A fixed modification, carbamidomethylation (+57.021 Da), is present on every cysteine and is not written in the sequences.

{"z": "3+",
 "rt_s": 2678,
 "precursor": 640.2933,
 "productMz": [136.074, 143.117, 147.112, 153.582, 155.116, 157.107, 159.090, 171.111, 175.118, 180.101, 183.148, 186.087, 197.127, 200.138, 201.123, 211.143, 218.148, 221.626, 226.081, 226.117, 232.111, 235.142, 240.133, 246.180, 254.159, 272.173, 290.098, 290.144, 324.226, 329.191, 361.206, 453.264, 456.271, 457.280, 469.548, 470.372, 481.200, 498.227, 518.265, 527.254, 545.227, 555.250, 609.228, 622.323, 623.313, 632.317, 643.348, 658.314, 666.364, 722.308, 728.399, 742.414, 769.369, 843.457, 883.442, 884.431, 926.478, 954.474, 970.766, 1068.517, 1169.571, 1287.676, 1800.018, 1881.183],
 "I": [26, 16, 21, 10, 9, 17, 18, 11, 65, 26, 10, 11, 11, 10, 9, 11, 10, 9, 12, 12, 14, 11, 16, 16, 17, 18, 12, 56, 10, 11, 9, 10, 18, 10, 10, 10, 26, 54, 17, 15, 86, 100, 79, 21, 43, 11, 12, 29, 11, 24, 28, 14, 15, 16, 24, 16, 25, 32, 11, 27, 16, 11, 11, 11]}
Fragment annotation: 157.107 = y1-H2O, 159.090 = Imm-W, 175.118 = y1, 186.087 = int GGA, 272.173 = a2, 290.144 = y2, 456.271 = b3, 545.227 = y5-CH4SO, 609.228 = y5, 658.314 = y6-CH4SO, 722.308 = y6, 883.442 = b8, 926.478 = a9, 954.474 = b9, 1068.517 = b10
Putative IDs:
1. WLRPSEGGANELGM(ox)DDR [99%]
PTMs: oxidation on M14; Chemical formula: C79H123N25O29S; Precursor error: -3.0 ppm; Matched intensity: 39%; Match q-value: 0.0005; Protein match: Uncharacterized protein (NITMOv2_2883, A0A0K2GEK4); Protein's organism: Nitrospira moscoviensis; Residues the ladder does not order: W1-R3, P4-G8, G13-D15

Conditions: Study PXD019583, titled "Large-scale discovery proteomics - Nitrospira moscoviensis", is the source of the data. Origin (species): Nitrospira moscoviensis. Sample conditions: run type: fraction series; strain: M-1; genome: NZ_CP011801.1; material: cells; medium: NOB mineral salts medium with nitrite; setting: membrane bioreactor, steady state; extract: soluble protein fraction, high pH reversed-phase fractionated; fraction: high pH fraction 4. The peptides come from proteins digested with trypsin. MS instrument: Q Exactive.